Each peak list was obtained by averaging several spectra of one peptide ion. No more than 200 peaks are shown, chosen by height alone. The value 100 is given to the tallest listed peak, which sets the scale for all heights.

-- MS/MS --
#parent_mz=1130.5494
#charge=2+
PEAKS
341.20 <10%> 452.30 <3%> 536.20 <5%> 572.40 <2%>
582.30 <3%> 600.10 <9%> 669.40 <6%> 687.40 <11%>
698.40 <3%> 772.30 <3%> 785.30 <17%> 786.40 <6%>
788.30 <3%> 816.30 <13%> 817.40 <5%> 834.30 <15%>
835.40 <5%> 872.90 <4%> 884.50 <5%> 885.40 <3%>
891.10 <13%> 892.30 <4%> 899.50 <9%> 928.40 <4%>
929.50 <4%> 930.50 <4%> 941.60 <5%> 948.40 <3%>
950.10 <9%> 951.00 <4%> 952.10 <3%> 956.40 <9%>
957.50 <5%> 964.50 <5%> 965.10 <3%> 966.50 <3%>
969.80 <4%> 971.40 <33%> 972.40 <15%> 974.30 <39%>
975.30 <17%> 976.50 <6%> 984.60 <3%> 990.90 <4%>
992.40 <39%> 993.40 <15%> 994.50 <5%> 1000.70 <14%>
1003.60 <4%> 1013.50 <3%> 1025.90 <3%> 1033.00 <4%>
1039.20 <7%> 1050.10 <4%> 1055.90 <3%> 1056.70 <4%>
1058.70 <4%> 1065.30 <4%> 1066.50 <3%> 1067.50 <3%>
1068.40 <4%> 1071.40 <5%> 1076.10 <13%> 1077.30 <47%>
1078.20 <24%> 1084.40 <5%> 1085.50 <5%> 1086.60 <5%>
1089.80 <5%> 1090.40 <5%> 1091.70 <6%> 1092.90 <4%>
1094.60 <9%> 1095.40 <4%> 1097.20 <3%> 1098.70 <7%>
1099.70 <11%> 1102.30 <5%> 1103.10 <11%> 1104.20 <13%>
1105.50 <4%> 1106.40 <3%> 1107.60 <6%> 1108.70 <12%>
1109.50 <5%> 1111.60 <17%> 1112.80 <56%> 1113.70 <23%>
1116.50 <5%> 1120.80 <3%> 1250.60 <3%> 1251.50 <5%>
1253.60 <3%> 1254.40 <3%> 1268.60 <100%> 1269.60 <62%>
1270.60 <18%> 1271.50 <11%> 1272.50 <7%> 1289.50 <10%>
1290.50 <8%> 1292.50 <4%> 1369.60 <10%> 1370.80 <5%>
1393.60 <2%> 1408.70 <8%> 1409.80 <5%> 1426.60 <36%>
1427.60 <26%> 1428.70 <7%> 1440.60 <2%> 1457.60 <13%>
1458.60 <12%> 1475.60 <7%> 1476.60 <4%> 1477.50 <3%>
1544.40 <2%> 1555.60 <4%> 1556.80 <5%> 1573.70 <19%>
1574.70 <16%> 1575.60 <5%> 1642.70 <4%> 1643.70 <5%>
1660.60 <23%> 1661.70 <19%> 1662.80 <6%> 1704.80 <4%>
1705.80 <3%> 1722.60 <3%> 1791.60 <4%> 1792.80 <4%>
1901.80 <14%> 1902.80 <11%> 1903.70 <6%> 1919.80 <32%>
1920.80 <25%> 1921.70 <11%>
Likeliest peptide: METTHSFGTPSISVSTQQPPK
Est. probability: 99%
PTMs: none | Formula: C97H154N26O34S | Calculated monoisotopic mass: 2259.0841 Da | Explained intensity: 52% | Source protein: Lipoma-preferred partner homolog (Lpp, Q5XI07) | Organism: Rattus norvegicus | Order taken from the database: M1-E2, P10-S11, T16-Q18, P19-K21
Interpreted peaks: 341.20 -> y3+, 600.10 -> b5+, 698.40 -> y6+, 785.30 -> y7+, 786.40 -> y7+ isotope, 816.30 -> b7-H2O+, 817.40 -> b7-H2O+ isotope, 834.30 -> b7+, 835.40 -> b7+ isotope, 884.50 -> y8+, 885.40 -> y8+ isotope, 899.50 -> y17++, 950.10 -> y18++, 971.40 -> y9+, 972.40 -> y9+ isotope, 974.30 -> b9-H2O+, 975.30 -> b9-H2O+ isotope, 992.40 -> b9+, 993.40 -> b9+ isotope, 1000.70 -> y19++, 1067.50 -> y10-NH3+, 1071.40 -> b10-H2O+, 1084.40 -> y10+, 1250.60 -> y12-H2O+, 1268.60 -> y12+, 1269.60 -> y12+ isotope, 1289.50 -> b12+, 1290.50 -> b12+ isotope, 1369.60 -> y13+, 1408.70 -> y14-H2O+, 1409.80 -> y14-H2O+ isotope, 1426.60 -> y14+, 1427.60 -> y14+ isotope, 1457.60 -> b14-H2O+, 1458.60 -> b14-H2O+ isotope, 1475.60 -> b14+, 1476.60 -> b14+ isotope, 1573.70 -> y15+, 1574.70 -> y15+ isotope, 1642.70 -> y16-H2O+, 1643.70 -> y16-NH3+, 1901.80 -> b18-H2O+, 1919.80 -> b18+, 1920.80 -> b18+ isotope

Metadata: Organism: Rattus norvegicus. The peptide ions were fragmented by CID. Fragment m/z values are accurate only to about 0.5.